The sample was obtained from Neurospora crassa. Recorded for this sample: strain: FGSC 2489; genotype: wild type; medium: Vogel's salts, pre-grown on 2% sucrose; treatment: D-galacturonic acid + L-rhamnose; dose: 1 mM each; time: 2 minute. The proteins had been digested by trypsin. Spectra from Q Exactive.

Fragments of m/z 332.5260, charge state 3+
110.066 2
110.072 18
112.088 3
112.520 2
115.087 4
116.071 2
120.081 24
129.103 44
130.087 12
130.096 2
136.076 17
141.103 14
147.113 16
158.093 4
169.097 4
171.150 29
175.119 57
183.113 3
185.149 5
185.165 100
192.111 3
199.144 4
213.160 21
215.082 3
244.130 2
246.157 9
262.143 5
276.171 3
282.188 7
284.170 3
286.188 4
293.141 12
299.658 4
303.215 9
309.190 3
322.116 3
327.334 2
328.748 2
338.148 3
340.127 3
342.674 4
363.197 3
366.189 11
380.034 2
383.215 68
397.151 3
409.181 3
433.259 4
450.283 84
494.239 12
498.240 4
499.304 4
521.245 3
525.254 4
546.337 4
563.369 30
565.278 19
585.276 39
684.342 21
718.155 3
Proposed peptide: VLVVSDHGR[Methyl] (moderate, 70%)
Neutral mass: 994.556 Da
Fragment assignments: 110.072 imm(H), 185.165 a2, 192.111 y3(2+), 213.160 b2, 246.157 y2, 293.141 y5(2+), 322.116 internal SDH-H2O, 340.127 internal SDH, 342.674 y6(2+), 366.189 y3-NH3, 383.215 y3, 498.240 y4, 585.276 y5, 684.342 y6